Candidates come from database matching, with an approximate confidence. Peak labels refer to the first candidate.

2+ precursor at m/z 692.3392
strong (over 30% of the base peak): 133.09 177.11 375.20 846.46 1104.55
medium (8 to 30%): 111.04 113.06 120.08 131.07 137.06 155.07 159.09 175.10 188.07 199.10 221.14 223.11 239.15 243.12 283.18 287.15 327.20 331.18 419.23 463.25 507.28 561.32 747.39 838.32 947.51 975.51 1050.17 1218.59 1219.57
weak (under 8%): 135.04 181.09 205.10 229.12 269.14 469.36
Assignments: immonium F 120.08, immonium W 159.09, b4 561.32, b5 747.39, b6 846.46, a7 947.51, b7 975.51, b8 1104.55, b9 1218.59
Top hit: RYIQWVEENF
Match confidence: 0.99
Modified residues: none | Molecular formula: C65H90N16O18 | Theoretical neutral mass: 1382.6619 Da | Backbone bonds with an ion: 6 of 9 | Protein: Mitotic checkpoint serine/threonine-protein kinase BUB1 (BUB1, O43683) | Species: Homo sapiens | Neutral mass: 1382.664 Da | Order taken from the database: R1-Q4

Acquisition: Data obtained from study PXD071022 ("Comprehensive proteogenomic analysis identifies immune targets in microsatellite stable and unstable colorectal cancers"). The sample comes from Homo sapiens. Sample details: material: primary tumor tissue (sigmoid colon); clinical group: colon adenocarcinoma; extract: HLA class I peptides (W6/32 immunoprecipitation). Which protease was used? None; the peptides were measured undigested. MS instrument: Orbitrap Ascend.